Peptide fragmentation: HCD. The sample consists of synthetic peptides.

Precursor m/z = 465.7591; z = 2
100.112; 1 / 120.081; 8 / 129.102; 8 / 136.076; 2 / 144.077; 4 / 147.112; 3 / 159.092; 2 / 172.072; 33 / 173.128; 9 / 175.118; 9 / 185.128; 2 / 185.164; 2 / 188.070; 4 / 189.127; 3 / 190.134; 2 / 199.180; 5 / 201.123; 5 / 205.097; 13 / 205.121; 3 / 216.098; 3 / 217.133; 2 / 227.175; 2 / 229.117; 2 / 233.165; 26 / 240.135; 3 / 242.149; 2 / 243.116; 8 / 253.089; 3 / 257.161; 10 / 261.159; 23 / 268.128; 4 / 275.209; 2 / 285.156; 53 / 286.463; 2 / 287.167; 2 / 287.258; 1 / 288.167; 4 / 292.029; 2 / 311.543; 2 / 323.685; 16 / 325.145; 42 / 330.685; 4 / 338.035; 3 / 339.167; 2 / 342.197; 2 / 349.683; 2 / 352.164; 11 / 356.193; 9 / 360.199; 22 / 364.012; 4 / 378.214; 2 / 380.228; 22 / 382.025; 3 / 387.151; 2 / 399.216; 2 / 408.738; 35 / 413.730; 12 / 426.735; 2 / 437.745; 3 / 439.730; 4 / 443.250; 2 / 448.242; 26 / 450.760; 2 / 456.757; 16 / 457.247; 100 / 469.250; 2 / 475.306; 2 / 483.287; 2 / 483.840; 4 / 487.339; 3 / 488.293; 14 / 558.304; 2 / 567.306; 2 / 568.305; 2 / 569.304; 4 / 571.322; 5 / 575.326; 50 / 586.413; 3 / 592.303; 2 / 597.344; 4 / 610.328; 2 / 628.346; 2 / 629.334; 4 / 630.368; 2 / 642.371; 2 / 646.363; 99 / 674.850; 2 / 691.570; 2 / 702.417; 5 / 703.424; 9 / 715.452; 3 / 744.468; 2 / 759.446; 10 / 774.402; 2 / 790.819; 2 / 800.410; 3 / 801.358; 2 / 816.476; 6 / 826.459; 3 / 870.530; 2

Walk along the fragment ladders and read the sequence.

The precursor at m/z 465.7591 with charge 2+ has a neutral mass of 929.504 Da.

Start at 19.018 (water plus a proton) and follow the y series from the C-terminus:
y1 175.118: +156.100 = R
y3 360.199: +185.081 = tentatively A + N, or G + Q, order unknown
y4 488.293: +128.094 = K
y5 575.326: +87.033 = S
y6 646.363: +71.037 = A
y7 759.446: +113.083 = L/I
y8 816.476: +57.030 = G
From: last y ion; to: whole peptide (MH+); difference: 114.03 = N

The b series goes from the N-terminus, and its starting value is a proton (1.007):
b2 172.072: +171.065 = tentatively G + N, order unknown
b3 285.156: +113.084 = L/I
b4 356.193: +71.037 = A
b6 571.322: +215.129 = tentatively K + S, order unknown
b7 628.346: +57.024 = G
From: last b ion; to: whole peptide (MH+ - H2O); difference: 284.15 = tentatively Q + R, order unknown

From b 628.346, y 175.118 and the neutral mass: 128.05 = Q

NGLASKGQR matches; calculated mass 929.504 Da. The mass differences alone cannot distinguish L from I.

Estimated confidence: 0.99
Assignments: 144.08 [a2], 172.07 [b2], 175.12 [y1], 185.13 [int LA], 242.15 [int GLA], 257.16 [a3], 268.13 [b3-NH3], 285.16 [b3], 288.17 [y5++], 323.69 [y6++], 339.17 [b4-NH3], 356.19 [b4], 360.20 [y3], 380.23 [y7++], 408.74 [y8++], 456.76 [p-H2O++], 457.25 [p-NH3++], 488.29 [y4], 558.30 [y5-NH3], 571.32 [b6], 575.33 [y5], 610.33 [b7-H2O], 628.35 [b7], 629.33 [y6-NH3], 646.36 [y6], 759.45 [y7], 816.48 [y8]